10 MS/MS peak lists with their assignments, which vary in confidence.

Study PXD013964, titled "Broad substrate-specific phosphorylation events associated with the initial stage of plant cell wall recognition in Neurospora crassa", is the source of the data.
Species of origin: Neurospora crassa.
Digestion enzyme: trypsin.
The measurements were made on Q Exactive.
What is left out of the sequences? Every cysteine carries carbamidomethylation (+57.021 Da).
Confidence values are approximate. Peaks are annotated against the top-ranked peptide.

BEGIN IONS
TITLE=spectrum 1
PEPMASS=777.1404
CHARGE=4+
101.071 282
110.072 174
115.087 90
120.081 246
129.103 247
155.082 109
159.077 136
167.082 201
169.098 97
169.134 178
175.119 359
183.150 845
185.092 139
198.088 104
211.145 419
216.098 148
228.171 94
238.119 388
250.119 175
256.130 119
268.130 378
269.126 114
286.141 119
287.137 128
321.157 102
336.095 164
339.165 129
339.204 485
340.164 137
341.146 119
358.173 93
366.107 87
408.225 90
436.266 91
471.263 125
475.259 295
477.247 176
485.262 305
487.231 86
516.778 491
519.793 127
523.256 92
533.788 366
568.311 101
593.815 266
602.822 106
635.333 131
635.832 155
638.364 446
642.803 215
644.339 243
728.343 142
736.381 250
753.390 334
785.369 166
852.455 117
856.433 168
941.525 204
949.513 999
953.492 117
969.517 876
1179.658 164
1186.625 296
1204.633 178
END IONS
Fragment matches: imm. Q 101.071; imm. H 110.072; imm. F 120.081; int PG 155.082; int SA 159.077; int PS-H2O 167.082; int AP 169.098; y1 175.119; int LP-CO 183.150; int PS 185.092; int QS-H2O 198.088; int LP 211.145; int QS 216.098; int APS-H2O 238.119; int APS 256.130; int PST-H2O 268.130; int QSA-H2O 269.126; int PST 286.141; int QSA 287.137; int PGT[Phospho] 336.095; int PIQ 339.204; int QSAA 358.173; b4 436.266; y8²⁺ 475.259; b9²⁺ 485.262; y9-H3PO4²⁺ 516.778; b10²⁺ 533.788; int PIQSAA 568.311; y11-H3PO4²⁺ 593.815; y5 638.364; y11²⁺ 642.803; y12-H3PO4²⁺ 644.339; y14-H3PO4²⁺ 736.381; y6 753.390; y14²⁺ 785.369; y7 852.455; b8 856.433; a9 941.525; y8 949.513; b9 969.517; b11 1179.658; y11-H3PO4 1186.625
Possible sequences:
1) KLGHSEFGLPIQSAAPSTPGT[Phospho]PVDSTFKR 95%

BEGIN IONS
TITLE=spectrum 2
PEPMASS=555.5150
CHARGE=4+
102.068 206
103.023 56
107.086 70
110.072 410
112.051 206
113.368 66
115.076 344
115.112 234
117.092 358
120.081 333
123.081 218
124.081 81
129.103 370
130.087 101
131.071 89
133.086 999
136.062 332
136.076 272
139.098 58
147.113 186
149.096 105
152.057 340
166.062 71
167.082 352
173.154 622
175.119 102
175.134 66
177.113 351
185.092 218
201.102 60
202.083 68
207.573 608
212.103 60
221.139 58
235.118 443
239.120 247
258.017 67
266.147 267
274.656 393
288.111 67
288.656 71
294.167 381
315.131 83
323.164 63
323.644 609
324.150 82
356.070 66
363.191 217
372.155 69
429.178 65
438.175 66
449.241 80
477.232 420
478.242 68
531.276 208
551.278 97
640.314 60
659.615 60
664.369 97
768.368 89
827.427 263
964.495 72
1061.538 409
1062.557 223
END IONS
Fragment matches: imm. H 110.072; imm. F 120.081; y1-H2O 129.103; y1-NH3 130.087; imm. Y 136.076; y1 147.113; b4-H3PO4²⁺ 239.120; b4²⁺ 288.111; b5-H3PO4²⁺ 288.656; b2 294.167; b3-H3PO4 363.191; b6-H2O²⁺ 372.155; b7-H2O²⁺ 429.178; b7²⁺ 438.175; b4-H3PO4 477.232; y8²⁺ 531.276; y4 551.278; y5 664.369; int PHYLEQ 768.368; y6 827.427; y7 964.495; y8 1061.538
Possible sequences:
1) RHS[Phospho]NVSNPSVPHYLEQFK 98%

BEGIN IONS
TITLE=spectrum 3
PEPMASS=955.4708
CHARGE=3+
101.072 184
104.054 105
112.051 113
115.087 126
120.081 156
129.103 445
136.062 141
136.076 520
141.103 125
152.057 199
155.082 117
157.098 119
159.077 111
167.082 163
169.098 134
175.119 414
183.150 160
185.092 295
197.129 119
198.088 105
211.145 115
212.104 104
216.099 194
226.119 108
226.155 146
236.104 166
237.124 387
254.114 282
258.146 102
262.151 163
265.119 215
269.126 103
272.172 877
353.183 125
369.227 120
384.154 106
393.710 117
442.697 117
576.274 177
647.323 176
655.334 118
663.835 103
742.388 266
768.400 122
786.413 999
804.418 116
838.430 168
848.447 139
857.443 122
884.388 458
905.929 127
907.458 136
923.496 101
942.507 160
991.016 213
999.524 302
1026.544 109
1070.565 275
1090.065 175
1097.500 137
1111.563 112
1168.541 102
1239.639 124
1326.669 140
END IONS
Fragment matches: imm. Q 101.072; y1 175.119; b4-NH3²⁺ 197.129; b2 226.155; int SVA 258.146; y2 262.151; y8-H3PO4²⁺ 393.710; y8²⁺ 442.697; y6-H3PO4 576.274; b12²⁺ 663.835; y8-H3PO4 786.413; y8 884.388; b8 923.496; y10-H3PO4 942.507; y11-H3PO4 999.524; y12-H3PO4 1070.565; y11 1097.500; y12 1168.541; b11 1239.639; b12 1326.669
Possible sequences:
1) KPLAQQQETSQSPSSVAGGVPLS[Phospho]GTSSR 55%
2) KPLAQQQETSQSPSSVAGGVPLSGT[Phospho]SSR 15%
3) KPLAQQQETSQSPSSVAGGVPLSGTS[Phospho]SR 15%

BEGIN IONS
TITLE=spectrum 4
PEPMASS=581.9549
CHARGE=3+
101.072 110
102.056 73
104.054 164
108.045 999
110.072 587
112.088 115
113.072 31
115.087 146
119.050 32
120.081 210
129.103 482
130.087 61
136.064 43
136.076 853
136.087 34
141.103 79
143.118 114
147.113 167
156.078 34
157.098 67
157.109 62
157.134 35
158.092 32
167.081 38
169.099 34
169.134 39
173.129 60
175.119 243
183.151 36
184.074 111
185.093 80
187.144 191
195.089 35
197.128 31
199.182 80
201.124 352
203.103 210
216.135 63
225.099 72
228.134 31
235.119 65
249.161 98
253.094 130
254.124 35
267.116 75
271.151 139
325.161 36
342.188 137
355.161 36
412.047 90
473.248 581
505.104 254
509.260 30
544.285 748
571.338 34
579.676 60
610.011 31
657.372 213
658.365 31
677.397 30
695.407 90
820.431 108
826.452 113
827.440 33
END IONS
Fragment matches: imm. M 104.054; imm. R-NH3 112.088; imm. Y 136.076; y2-H2O 185.093; y2 203.103; b2 216.135; int GGR 271.151; int AGGR 342.188; y5 473.248; y6 544.285; y7 657.372; b7-H3PO4 695.407; y8 820.431; b8-H3PO4 826.452
Possible sequences:
1) SKS[Phospho]PSLLMYLAGGRPS 50%
2) SKSPS[Phospho]LLMYLAGGRPS 35%
3) S[Phospho]KSPSLLMYLAGGRPS 5%

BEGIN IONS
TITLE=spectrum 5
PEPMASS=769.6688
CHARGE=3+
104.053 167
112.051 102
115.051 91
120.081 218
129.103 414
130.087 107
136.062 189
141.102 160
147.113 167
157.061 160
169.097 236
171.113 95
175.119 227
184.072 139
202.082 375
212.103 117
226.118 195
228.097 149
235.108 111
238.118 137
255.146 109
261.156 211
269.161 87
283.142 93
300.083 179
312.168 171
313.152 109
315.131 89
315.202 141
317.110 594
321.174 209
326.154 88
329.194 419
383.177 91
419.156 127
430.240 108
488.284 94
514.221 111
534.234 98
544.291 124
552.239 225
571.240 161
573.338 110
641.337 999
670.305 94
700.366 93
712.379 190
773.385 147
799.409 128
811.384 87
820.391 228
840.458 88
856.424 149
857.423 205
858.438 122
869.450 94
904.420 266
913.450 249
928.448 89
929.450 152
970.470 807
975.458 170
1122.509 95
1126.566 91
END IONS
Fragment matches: imm. M 104.053; int GG 115.051; int PA-CO 141.102; b2-H2O 157.061; int PA 169.097; y1 175.119; int GGS-H2O 184.072; int GGS 202.082; int PN 212.103; b3-H2O 228.097; int APN 283.142; y3-NH3 312.168; int PNT 313.152; b4-H2O 315.131; y6²⁺ 321.174; int PPM 326.154; y3 329.194; int PPMG 383.177; y4 430.240; y5 544.291; int PPMGMG 571.240; y6 641.337; y7 712.379; y8 799.409; y18-H2O²⁺ 811.384; y18²⁺ 820.391; y9 856.424; y20²⁺ 904.420; y10 913.450; y11 970.470; y13 1126.566
Possible sequences:
1) SSASS[Phospho]PAPPMGMGVGGGSAPNTPGR 35%
2) SS[Phospho]ASSPAPPMGMGVGGGSAPNTPGR 30%
3) S[Phospho]SASSPAPPMGMGVGGGSAPNTPGR 20%
4) SSAS[Phospho]SPAPPMGMGVGGGSAPNTPGR 10%

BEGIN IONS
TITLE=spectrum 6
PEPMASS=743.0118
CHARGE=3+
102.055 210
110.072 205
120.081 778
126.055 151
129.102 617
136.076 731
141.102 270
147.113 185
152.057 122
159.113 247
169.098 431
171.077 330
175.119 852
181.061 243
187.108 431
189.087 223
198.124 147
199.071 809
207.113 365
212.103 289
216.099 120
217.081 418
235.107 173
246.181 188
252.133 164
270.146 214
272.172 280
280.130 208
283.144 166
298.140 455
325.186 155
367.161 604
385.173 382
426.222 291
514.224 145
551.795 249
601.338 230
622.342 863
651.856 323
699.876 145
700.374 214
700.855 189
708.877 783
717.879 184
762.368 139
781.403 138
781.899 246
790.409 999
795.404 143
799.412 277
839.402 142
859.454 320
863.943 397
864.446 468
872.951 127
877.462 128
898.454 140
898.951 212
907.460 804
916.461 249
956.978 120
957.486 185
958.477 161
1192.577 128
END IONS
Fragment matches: a1 102.055; imm. H 110.072; imm. F 120.081; imm. Y 136.076; int PA-CO 141.102; int SV-CO 159.113; int PA 169.098; y1 175.119; int SV 187.108; a2 189.087; b2-H2O 199.071; int SF-CO 207.113; int NT 216.099; b2 217.081; int SF 235.107; b3-H2O 298.140; b4-H2O 385.173; y4 426.222; y11-H3PO4²⁺ 551.795; y12-H3PO4²⁺ 601.338; y6 622.342; y13-H3PO4²⁺ 651.856; y13²⁺ 700.855; y14-H3PO4²⁺ 708.877; y15-H3PO4²⁺ 790.409; y15²⁺ 839.402; y9-H3PO4 859.454; y16-H3PO4²⁺ 863.943; y16-H3PO4²⁺ iso1 864.446; y17-H3PO4²⁺ 907.460; y18-H3PO4²⁺ 956.978; y18-H3PO4²⁺ iso1 957.486
Possible sequences:
1) ESVSFYNTVSRPAS[Phospho]PVGGHR 80%
2) ESVSFYNTVS[Phospho]RPASPVGGHR 20%

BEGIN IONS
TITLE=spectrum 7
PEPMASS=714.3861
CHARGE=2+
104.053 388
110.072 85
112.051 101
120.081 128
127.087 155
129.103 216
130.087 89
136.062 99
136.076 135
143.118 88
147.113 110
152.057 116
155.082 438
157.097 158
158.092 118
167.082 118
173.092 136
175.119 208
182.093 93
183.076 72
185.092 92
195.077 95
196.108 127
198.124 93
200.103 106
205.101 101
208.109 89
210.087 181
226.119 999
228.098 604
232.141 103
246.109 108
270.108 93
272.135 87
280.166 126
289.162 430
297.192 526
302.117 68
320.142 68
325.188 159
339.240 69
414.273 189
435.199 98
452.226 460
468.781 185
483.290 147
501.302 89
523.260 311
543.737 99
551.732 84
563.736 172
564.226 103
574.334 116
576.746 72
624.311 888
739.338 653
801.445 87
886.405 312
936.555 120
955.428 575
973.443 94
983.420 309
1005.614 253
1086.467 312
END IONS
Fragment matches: a2 127.087; y1-H2O 129.103; y1-NH3 130.087; y1 147.113; b2 155.082; a3 198.124; b3-H2O 208.109; b3 226.119; a4 297.192; b4 325.188; int PLK 339.240; y4 414.273; y5-H2O 483.290; y5 501.302; y10-H3PO4 1005.614
Possible sequences:
1) GPAVPS[Phospho]PLKSPGLK 50%
2) GPAVPSPLKS[Phospho]PGLK 40%

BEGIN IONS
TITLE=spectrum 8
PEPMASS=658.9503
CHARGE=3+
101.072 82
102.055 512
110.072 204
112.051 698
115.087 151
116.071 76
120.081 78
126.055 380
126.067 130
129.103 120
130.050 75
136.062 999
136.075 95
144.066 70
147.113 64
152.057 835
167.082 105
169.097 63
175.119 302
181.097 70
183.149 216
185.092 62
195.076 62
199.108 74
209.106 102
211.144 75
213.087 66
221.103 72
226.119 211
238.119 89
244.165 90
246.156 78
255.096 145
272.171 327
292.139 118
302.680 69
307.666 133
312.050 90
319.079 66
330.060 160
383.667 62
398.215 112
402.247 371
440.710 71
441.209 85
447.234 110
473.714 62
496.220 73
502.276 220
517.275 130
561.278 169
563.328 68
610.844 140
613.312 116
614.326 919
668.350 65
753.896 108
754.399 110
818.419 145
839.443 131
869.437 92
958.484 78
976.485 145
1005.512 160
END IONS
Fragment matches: imm. Q 101.072; imm. E 102.055; imm. H 110.072; a1 116.071; b1 144.066; y1 175.119; b2-H2O 255.096; y5²⁺ 307.666; y3 402.247; y4 517.275; y5 614.326; y7 839.443; y9-H3PO4 1005.512
Possible sequences:
1) [Acetyl]-TEPIAHT[Phospho]PS[Phospho]PQPDLNR 90%

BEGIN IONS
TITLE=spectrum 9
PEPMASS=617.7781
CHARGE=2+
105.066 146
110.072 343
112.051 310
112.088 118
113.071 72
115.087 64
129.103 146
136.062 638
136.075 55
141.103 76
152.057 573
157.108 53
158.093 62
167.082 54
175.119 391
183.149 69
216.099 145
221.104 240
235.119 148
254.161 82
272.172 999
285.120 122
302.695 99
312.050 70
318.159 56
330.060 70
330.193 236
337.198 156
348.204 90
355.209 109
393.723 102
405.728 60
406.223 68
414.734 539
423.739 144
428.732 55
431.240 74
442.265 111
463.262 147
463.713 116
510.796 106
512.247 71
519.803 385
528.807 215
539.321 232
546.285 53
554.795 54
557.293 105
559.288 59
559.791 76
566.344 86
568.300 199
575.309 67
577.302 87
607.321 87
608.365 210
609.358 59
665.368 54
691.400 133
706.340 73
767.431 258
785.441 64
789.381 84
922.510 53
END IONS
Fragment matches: imm. H 110.072; imm. R-NH3 112.088; y1-H2O 157.108; y1-NH3 158.093; y1 175.119; a2 183.149; y2-H2O 254.161; y2 272.172; b3-H2O 330.193; b3 348.204; y3-H3PO4 355.209; b4-H3PO4 431.240; y7-H3PO4²⁺ 463.713; y8-H3PO4²⁺ 512.247; y5-H3PO4 608.365; y5 706.340; y6-H3PO4 789.381
Possible sequences:
1) LPHT[Phospho]PRT[Phospho]PR 99%

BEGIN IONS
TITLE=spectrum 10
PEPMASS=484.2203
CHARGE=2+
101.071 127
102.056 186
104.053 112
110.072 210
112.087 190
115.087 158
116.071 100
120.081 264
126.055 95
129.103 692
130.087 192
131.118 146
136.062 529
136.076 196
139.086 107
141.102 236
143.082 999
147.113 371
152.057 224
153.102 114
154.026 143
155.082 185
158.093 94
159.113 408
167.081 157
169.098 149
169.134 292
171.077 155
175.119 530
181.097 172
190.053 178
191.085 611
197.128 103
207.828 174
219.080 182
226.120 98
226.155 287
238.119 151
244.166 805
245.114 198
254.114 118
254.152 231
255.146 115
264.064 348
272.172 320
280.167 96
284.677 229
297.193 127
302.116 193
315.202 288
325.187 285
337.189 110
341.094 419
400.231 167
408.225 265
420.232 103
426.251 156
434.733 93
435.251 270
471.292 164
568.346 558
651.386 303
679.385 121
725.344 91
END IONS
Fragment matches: imm. M 104.053; y1-H2O 129.103; y1-NH3 130.087; y1 147.113; a2 191.085; b2 219.080; y2-H2O 226.155; y2 244.166; int PGV 254.152; y6²⁺ 284.677; y3-H2O 297.193; b3-H3PO4 302.116; y3 315.202; int PGVA 325.187; y5 471.292; y6 568.346; y7-H3PO4 651.386
Possible sequences:
1) SMT[Phospho]PGVAPK 98%